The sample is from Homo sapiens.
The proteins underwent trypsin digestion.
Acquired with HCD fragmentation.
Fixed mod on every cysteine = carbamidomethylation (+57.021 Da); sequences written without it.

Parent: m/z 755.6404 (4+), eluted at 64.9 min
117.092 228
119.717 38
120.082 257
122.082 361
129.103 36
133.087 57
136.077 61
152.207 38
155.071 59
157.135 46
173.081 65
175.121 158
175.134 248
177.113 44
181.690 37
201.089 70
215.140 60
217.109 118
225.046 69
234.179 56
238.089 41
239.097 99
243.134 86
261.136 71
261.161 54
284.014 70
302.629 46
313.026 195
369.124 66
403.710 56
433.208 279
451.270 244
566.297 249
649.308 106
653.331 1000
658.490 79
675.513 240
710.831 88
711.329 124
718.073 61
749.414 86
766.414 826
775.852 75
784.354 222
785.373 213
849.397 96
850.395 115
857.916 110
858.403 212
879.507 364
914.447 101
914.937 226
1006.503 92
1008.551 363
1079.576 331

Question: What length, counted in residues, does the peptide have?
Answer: 25 amino acid residues.

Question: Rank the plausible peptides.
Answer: IEQLHQEQANNDFFLLAELLSDYIR
Confidence: high, 99%

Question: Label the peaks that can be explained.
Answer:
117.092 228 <unassigned>
119.717 38 <unassigned>
120.082 257 <Imm-F>
122.082 361 <unassigned>
129.103 36 <unassigned>
133.087 57 <unassigned>
136.077 61 <Imm-Y>
152.207 38 <unassigned>
155.071 59 <unassigned>
157.135 46 <unassigned>
173.081 65 <unassigned>
175.121 158 <y1+>
175.134 248 <unassigned>
177.113 44 <unassigned>
181.690 37 <unassigned>
201.089 70 <AE internal>
215.140 60 <a2+>
217.109 118 <unassigned>
225.046 69 <unassigned>
234.179 56 <unassigned>
238.089 41 <unassigned>
239.097 99 <unassigned>
243.134 86 <b2+>
261.136 71 <unassigned>
261.161 54 <FL internal>
284.014 70 <unassigned>
302.629 46 <unassigned>
313.026 195 <unassigned>
369.124 66 <unassigned>
403.710 56 <unassigned>
433.208 279 <unassigned>
451.270 244 <y3+>
566.297 249 <y4+>
649.308 106 <unassigned>
653.331 1000 <y5+>
658.490 79 <unassigned>
675.513 240 <unassigned>
710.831 88 <b12++>
711.329 124 <b12++ M+1>
718.073 61 <unassigned>
749.414 86 <b6+>
766.414 826 <y6+>
775.852 75 <b13-NH3++>
784.354 222 <b13++>
785.373 213 <unassigned>
849.397 96 <b14-NH3++>
850.395 115 <unassigned>
857.916 110 <b14++>
858.403 212 <unassigned>
879.507 364 <y7+>
914.447 101 <b15++>
914.937 226 <unassigned>
1006.503 92 <b8+>
1008.551 363 <y8+>
1079.576 331 <y9+>

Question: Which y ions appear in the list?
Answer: y1, y3, y4, y5, y6, y7, y8 and y9.

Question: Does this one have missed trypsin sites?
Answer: There are none.

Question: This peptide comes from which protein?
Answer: Sorting nexin-1 (SNX1, Q13596), residues 377 to 401.

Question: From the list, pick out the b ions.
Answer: b2, b6, b8, b12, b13, b14 and b15.